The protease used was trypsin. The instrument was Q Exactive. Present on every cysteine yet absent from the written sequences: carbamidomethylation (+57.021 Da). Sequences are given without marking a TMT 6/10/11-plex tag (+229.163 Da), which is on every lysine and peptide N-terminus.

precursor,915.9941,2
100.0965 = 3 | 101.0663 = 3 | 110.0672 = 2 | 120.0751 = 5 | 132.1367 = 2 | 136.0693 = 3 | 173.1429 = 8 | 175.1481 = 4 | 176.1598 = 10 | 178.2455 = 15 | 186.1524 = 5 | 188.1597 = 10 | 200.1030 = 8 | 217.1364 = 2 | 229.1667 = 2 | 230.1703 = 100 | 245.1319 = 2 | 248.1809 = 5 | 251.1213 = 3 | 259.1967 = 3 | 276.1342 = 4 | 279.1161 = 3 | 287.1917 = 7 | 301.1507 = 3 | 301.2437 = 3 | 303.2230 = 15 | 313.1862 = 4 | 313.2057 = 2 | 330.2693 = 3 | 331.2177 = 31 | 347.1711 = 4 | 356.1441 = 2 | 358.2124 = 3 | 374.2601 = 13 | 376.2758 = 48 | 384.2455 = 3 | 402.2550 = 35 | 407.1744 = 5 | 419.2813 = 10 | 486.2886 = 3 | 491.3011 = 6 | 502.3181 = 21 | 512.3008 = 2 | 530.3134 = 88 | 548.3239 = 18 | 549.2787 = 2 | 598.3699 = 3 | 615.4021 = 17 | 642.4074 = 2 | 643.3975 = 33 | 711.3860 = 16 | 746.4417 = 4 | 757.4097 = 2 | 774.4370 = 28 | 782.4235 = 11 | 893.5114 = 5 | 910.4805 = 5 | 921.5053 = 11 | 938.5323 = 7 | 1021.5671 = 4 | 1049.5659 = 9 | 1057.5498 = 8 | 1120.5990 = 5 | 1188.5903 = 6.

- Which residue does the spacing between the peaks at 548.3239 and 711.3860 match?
  The gap equals 163.0621 and corresponds to tyrosine (Y), which has a residue mass of 163.0633.

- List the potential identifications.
  1. TAQIMFQAYGDK (almost certain)

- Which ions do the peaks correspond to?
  {"tag ion": 230.1703, "b3": 530.3134, "y1": 376.2758, "b2": 402.2550, "b4": 643.3975, "b1": 331.2177, "b5": 774.4370, "a3": 502.3181, "y3": 548.3239, "a4": 615.4021, "y4": 711.3860, "a1": 303.2230, "a2": 374.2601, "b6": 921.5053, "y5": 782.4235, "b7": 1049.5659, "internal AQ": 200.1030, "y7": 1057.5498, "y2": 491.3011, "y8": 1188.5903, "a6": 893.5114, "b8": 1120.5990, "internal MFQ": 407.1744, "y6": 910.4805, "a7": 1021.5671, "a5": 746.4417, "internal AQI": 313.1862, "internal FQA": 347.1711, "internal FQ": 276.1342, "b2-H2O": 384.2455, "internal MF-CO": 251.1213, "internal MF": 279.1161, "b3-H2O": 512.3008, "internal IM": 245.1319, "internal IM-CO": 217.1364, "b5-NH3": 757.4097}

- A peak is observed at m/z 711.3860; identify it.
  You are looking at y4 at m/z 711.3860, which corresponds to the last 4 residues (YGDK), charge 1+.

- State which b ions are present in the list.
  b1, b2, b3, b4, b5, b6, b7 and b8.

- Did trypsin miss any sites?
  Count: 0.